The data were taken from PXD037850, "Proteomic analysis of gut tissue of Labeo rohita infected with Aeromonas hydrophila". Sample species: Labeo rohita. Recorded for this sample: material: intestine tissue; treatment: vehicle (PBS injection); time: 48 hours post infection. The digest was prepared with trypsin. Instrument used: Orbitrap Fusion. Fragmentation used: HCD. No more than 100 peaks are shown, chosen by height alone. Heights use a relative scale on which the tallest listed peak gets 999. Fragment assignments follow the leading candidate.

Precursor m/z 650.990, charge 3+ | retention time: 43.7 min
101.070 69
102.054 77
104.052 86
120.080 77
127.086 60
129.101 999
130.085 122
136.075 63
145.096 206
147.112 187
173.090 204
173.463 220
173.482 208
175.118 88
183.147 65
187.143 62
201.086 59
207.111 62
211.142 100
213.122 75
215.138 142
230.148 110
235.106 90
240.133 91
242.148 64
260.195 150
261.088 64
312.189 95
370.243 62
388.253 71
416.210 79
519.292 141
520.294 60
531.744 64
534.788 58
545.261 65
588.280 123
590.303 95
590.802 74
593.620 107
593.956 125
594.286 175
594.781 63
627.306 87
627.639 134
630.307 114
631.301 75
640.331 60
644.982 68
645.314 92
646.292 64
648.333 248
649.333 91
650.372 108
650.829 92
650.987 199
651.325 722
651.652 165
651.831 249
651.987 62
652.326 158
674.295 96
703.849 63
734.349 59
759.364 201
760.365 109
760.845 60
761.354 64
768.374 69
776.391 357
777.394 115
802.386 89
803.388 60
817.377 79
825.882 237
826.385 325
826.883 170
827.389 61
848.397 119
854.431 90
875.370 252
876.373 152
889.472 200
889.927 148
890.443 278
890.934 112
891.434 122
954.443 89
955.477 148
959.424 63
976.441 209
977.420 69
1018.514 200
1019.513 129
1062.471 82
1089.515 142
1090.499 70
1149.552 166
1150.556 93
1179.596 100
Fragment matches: y1 at 147.112, y2 at 260.195, y3 at 388.253, y4 at 519.292, y5 at 648.333, y6 at 776.391, y7 at 889.472, y8 at 1018.514, y9 at 1149.552, y11 2+ at 703.849, y12 2+ at 768.374, y13 2+ at 825.882, y14 2+ at 889.927, y14 3+ at 593.620, y15 3+ at 627.306, b2 at 173.090, b4 at 416.210, b6 at 674.295, b7 at 802.386, b9 at 1062.471, b9 2+ at 531.744, b10 2+ at 588.280, y1-H2O at 129.101, y1-NH3 at 130.085, y3-H2O at 370.243, y5-NH3 at 631.301, y6-NH3 at 759.364, y13-NH3 2+ at 817.377, a2 at 145.096, prec-H2O 3+ at 644.982, prec-NH3 3+ at 645.314, prec 3+ at 650.987, imm. Q at 101.070, imm. E at 102.054, imm. M at 104.052, y4 13C at 520.294, y14 3+ 13C at 593.956, y14 3+ 13C2 at 594.286, y15 3+ 13C at 627.639, y5 13C at 649.333, y6-NH3 13C at 760.365, y6 13C at 777.394, b7 13C at 803.388, y13 2+ 13C at 826.385, y13 2+ 13C2 at 826.883, y13 2+ 13C3 at 827.389, y8 13C at 1019.513, y9 13C at 1150.556
Candidates:
- ATKDEEKMEIQEMQLK - 0.99
Modified residues: none
Formula: C81H139N21O30S2
Intensity explained: 54%
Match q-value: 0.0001
Source protein: Gamma-secretase subunit APH-1 (ROHU_010430, A0A498LY90)
Protein positions: 98-113
Protein's organism: Labeo rohita
Observed mass: 1949.948 Da
Residues the ladder does not order: none